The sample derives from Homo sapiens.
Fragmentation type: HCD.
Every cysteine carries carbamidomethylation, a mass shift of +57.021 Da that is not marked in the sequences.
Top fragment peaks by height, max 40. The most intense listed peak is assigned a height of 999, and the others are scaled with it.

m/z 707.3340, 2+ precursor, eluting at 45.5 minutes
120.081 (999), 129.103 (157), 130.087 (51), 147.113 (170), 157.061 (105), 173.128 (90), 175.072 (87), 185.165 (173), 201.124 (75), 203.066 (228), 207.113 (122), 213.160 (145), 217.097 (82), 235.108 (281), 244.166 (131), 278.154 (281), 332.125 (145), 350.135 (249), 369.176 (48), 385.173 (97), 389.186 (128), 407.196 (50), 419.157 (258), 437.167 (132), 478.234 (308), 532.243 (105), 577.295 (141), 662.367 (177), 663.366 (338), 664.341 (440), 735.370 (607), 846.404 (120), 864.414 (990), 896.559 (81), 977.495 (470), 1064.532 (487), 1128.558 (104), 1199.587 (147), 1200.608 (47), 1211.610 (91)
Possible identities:
- SDFSLEASVAEMK, probability 99%
Mods: none; Formula: C60H96N14O23S; Theoretical neutral mass: 1412.6493 Da; Precursor error: +2.9 ppm; Source protein: Kinetochore-associated protein DSN1 homolog (DSN1, Q9H410); Position in protein: 200-212; Species: Homo sapiens; Precursor neutral mass: 1412.653 Da; Residues whose order the peaks leave open: S1-D2, A7-V9
Peak labels:
120.08	immonium F
129.10	y1-H2O
130.09	y1-NH3
147.11	y1
173.13	int(SL-CO)
175.07	a2
201.12	int(SL)
203.07	b2
207.11	int(FS-CO)
217.10	int(FS-H2O)
235.11	int(FS)
278.15	y2
332.13	b3-H2O
350.14	b3
389.19	y3-H2O
407.20	y3
419.16	b4-H2O
437.17	b4
478.23	y4
532.24	b5-H2O
735.37	y7
846.40	y8-H2O
864.41	y8
977.50	y9
1064.53	y10
1211.61	y11